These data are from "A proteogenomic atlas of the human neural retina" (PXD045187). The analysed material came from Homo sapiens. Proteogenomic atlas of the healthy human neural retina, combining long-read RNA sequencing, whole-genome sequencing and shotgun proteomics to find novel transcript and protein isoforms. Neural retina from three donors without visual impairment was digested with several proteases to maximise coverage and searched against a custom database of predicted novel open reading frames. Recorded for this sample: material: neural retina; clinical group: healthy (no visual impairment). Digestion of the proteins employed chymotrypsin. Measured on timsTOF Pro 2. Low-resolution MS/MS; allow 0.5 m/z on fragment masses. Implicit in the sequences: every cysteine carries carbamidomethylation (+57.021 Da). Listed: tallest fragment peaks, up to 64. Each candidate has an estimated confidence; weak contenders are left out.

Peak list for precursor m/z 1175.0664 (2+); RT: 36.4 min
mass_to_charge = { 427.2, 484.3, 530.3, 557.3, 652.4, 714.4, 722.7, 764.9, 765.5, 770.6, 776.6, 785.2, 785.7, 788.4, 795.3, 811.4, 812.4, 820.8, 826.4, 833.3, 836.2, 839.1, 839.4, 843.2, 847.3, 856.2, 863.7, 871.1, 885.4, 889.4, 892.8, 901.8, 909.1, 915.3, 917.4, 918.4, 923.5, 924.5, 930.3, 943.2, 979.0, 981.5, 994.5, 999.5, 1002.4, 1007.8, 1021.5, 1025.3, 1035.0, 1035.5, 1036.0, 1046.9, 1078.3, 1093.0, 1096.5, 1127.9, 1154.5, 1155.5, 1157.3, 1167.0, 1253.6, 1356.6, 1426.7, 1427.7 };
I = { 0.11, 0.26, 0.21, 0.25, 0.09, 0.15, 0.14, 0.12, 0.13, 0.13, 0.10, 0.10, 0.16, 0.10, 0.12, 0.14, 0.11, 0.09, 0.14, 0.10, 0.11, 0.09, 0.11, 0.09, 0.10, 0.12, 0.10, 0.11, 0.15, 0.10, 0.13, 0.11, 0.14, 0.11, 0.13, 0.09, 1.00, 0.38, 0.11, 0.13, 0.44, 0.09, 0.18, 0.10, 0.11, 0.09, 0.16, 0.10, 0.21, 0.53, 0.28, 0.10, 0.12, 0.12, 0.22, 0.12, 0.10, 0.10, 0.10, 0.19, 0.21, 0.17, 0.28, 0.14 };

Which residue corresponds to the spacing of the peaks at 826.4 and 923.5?
It works out to 97.1, which fits proline (P) (residue mass 97.1).

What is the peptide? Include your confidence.
NAAKVPADTEVVCAPPTAYIDF
Estimated confidence: almost certain

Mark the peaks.
557.3 y4, 826.4 y7, 923.5 y8, 994.5 y9, 1154.5 y10, 1253.6 y11, 484.3 b5, 652.4 b7, 1096.5 b11, 1426.7 b14, 979.0 b19++, 1035.5 b20++, 924.5 y8 isotope, 1427.7 b14 isotope

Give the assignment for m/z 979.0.
The peak at m/z 979.0 is b19++: the first 19 residues (NAAKVPADTEVVCAPPTAY), charge 2+.

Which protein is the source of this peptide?
Triosephosphate isomerase (TPI1, P60174), residues 30 to 51.

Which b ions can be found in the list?
b5, b7, b11, b14, b19 and b20.

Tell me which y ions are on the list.
y4, y7, y8, y9, y10 and y11.